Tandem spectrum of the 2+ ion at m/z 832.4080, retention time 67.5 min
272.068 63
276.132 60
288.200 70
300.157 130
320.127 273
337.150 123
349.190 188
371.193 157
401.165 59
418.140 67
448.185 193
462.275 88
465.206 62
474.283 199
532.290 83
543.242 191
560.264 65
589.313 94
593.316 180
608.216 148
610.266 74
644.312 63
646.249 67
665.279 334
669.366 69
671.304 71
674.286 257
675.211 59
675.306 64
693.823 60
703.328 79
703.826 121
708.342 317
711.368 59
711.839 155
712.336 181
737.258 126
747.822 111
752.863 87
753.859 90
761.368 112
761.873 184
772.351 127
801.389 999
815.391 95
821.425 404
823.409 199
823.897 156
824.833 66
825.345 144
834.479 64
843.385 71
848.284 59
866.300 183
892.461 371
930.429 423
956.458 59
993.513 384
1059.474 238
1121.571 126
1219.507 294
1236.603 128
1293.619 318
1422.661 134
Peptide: AAVEGDQAALDMLTMK
Conf.: 90%
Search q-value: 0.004 | Observed mass: 1662.801 Da | Order not shown by the fragments: A8-K16
Matched peaks: {"y9": 993.51, "y12": 1293.62, "b6": 543.24, "y14²⁺ iso1": 761.87, "y13²⁺ iso1": 712.34, "b4": 371.19, "p-NH3²⁺": 823.90, "y13²⁺": 711.84, "y13": 1422.66, "int(AVE)": 300.16, "y11": 1236.60, "y10": 1121.57, "y13-NH3²⁺ iso1": 703.83, "y14²⁺": 761.37, "y14-NH3²⁺": 752.86, "y13-NH3²⁺": 703.33, "b7": 671.30, "int(VEGD)": 401.17}

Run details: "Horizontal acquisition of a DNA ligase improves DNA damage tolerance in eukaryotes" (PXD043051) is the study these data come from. Organism(s): Adineta vaga. Protease: trypsin. Mass spectrometer: timsTOF Pro.